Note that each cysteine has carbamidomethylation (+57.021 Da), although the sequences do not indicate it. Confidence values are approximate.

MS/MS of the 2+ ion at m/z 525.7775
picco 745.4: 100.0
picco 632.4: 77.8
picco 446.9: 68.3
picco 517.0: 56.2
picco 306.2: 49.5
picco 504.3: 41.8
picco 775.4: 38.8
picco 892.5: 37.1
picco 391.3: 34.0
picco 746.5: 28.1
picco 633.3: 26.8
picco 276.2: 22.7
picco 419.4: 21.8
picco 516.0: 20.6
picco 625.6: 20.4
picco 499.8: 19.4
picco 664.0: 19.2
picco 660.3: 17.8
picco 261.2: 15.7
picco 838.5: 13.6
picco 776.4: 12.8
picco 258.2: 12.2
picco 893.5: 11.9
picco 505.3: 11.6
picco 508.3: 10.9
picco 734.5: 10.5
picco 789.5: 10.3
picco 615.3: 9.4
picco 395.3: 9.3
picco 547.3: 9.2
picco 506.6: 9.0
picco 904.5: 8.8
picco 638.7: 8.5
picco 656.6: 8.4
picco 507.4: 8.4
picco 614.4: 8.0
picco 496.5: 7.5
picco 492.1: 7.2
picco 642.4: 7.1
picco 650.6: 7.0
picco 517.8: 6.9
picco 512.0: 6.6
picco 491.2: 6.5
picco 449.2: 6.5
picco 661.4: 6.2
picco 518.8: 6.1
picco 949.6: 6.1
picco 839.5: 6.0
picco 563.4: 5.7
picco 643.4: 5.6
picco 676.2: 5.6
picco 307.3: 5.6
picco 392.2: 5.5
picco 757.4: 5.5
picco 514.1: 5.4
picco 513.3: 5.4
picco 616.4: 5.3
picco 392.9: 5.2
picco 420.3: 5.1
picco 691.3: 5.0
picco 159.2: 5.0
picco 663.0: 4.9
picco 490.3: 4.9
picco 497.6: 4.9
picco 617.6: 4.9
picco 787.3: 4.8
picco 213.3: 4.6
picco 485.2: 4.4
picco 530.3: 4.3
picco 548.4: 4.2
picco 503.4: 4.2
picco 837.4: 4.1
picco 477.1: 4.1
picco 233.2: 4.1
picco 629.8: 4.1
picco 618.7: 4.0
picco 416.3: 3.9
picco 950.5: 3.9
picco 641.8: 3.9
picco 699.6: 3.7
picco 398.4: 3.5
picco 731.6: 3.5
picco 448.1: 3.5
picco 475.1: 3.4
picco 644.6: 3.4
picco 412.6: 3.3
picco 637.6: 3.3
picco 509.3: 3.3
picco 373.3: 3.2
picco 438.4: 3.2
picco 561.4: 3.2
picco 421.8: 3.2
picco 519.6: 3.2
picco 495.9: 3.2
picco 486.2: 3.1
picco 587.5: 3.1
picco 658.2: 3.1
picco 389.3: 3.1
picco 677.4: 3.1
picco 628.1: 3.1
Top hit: TGFLQLDEK [high]
PTMs: none | Theoretical neutral mass: 1049.5393 Da | Error: +1.1 ppm | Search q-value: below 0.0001 | Order taken from the database: none
What each peak is:
745.4 → y6
632.4 → y5
446.9 → y7(2+)
517.0 → prec-18(2+)
306.2 → b3
504.3 → y4
775.4 → b7
892.5 → y7
391.3 → y3
746.5 → y6 13C
633.3 → y5 13C
276.2 → y2
419.4 → b4
660.3 → b6
776.4 → b7 13C
258.2 → y2-18
893.5 → y7 13C
505.3 → y4 13C
615.3 → y5-17
547.3 → b5
904.5 → b8
614.4 → y5-18
642.4 → b6-18
661.4 → b6 13C
949.6 → y8
392.2 → y3 13C
757.4 → b7-18
420.3 → b4 13C
159.2 → b2
530.3 → b5-17
548.4 → b5 13C
950.5 → y8 13C

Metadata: The biological material was derived from Magallana gigas. Conditions of this sample: material: gill mitochondria; extract: phosphoprotein-enriched mitochondrial proteins. Digestion: trypsin. Expect fragment mass errors of up to 0.5 m/z.